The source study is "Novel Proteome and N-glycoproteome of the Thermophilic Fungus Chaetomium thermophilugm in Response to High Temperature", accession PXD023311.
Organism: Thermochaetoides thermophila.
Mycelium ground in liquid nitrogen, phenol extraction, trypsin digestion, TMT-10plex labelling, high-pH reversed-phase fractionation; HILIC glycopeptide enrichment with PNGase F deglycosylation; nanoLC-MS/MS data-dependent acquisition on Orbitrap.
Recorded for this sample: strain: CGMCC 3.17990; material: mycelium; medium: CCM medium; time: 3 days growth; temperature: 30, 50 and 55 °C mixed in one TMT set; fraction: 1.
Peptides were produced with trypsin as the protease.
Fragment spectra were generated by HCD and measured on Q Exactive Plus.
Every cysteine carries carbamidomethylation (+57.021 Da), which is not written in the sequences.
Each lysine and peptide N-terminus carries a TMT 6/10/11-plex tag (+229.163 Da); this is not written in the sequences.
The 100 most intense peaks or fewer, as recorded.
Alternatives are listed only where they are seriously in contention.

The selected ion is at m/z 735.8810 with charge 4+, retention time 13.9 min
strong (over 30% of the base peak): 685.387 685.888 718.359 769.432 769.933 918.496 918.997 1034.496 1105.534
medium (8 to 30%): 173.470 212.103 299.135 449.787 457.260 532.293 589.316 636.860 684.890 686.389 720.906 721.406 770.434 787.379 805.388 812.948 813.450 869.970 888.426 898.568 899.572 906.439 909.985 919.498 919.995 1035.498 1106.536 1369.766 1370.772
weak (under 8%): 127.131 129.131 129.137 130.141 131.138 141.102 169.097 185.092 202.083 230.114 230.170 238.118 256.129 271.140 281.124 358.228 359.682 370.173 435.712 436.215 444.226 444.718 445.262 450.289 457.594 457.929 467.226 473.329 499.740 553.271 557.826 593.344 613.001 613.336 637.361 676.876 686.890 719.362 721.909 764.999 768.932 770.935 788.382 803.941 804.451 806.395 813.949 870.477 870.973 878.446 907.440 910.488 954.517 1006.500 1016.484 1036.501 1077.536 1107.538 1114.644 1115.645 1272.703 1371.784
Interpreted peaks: 473.329: y2, 898.568: y6, 449.787: y6++, 1114.644: y8, 557.826: y8++, 593.344: y9++, 1272.703: y10, 636.860: y10++, 1369.766: y11, 685.387: y11++, 457.260: y11+++, 720.906: y12++, 769.432: y13++, 812.948: y14++, 869.970: y15++, 918.496: y16++, 358.228: b1, 445.262: b2, 532.293: b3, 589.316: b4, 718.359: b5, 805.388: b6, 906.439: b7, 1034.496: b8, 1105.534: b9, 676.876: y11-NH3++, 803.941: y14-H2O++, 909.985: y16-NH3++, 787.379: b6-H2O, 888.426: b7-H2O, 1016.484: b8-H2O, 878.446: a7, 1006.500: a8, 1077.536: a9, 141.102: internal AP-CO, 169.097: internal AP, 185.092: internal SP, 202.083: internal NS, 212.103: internal PN, 230.114: internal TQ, 238.118: internal SPA-H2O, 256.129: internal SPA, 281.124: internal PNS-H2O, 299.135: internal PNS, 370.173: internal APNS, 467.226: internal PNSPA, 230.170: cleaved tag, 127.131: reporter ion, 129.131: reporter ion, 129.137: reporter ion, 130.141: reporter ion, 131.138: reporter ion, 450.289: y6++ 13C, 457.594: y11+++ 13C, 457.929: y11+++ 13C2, 637.361: y10++ 13C, 685.888: y11++ 13C, 686.389: y11++ 13C2, 686.890: y11++ 13C3, 719.362: b5 13C, 721.406: y12++ 13C, 721.909: y12++ 13C2, 769.933: y13++ 13C, 770.434: y13++ 13C2, 770.935: y13++ 13C3, 788.382: b6-H2O 13C, 806.395: b6 13C, 813.450: y14++ 13C, 813.949: y14++ 13C2, 870.477: y15++ 13C, 870.973: y15++ 13C2, 899.572: y6 13C, 907.440: b7 13C, 910.488: y16-NH3++ 13C, 918.997: y16++ 13C, 919.498: y16++ 13C2, 919.995: y16++ 13C3, 1035.498: b8 13C, 1036.501: b8 13C2, 1106.536: b9 13C, 1107.538: b9 13C2, 1115.645: y8 13C, 1370.772: y11 13C, 1371.784: y11 13C2
ID: QSSGESTQAPNSPAPSASQ(+0.98)PATRPK (confidence 99%)
Modified residues: deamidation on Q19; Mass error: -1.4 ppm; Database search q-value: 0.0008; Source protein: Translation initiation factor 4B-like protein (CTHT_0026950, G0S6U9); Protein positions: 284-308; Organism: Chaetomium thermophilum; Measured neutral mass: 2939.495 Da; Order not fixed by the main ion series: S18-Q19, P20-R23, P24-K25